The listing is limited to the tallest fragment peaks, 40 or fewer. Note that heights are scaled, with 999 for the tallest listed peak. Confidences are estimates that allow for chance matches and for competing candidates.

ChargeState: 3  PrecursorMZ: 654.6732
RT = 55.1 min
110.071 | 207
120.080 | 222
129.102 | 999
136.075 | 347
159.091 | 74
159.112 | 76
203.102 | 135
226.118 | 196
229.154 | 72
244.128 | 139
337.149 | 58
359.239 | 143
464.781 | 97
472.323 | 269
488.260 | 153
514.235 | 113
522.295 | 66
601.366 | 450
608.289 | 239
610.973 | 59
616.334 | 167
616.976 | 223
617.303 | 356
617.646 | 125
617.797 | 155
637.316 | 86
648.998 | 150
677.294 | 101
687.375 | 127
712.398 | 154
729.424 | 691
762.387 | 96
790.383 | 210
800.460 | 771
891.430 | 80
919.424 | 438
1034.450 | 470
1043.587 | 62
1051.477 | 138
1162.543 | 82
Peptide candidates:
* DNQRYLEDKAQELARL	firm, 99%
Mods: none
Elemental formula: C83H136N26O29
Intensity explained: 59%
Source protein: Laminin subunit beta-1 (LAMB1, P07942)
Taxon: Homo sapiens
Precursor neutral mass: 1960.998 Da
Matched peaks:
y7 800.460
y6 729.424
b8 1034.450
y5 601.366
b7 919.424
imm(Y) 136.075
y4 472.323
b10-H2O 2+ 608.289
b6 790.383
y6-NH3 712.398
prec-NH3 3+ 648.998
y3 359.239
int(DK) 244.128
b4 514.235
b5 677.294
y8 2+ 464.781
a6 762.387
b9 1162.543
a7 891.430
y9 2+ 522.295
y9 1043.587

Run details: In terms of species, the sample is from Homo sapiens. The sample: material: tumor tissue; clinical group: clear cell renal cell carcinoma; extract: HLA class II peptides (Tü39 and L243 immunoprecipitation). Peptides analyzed as is, no protease digest. Instrument: LTQ Orbitrap; fragmentation: HCD.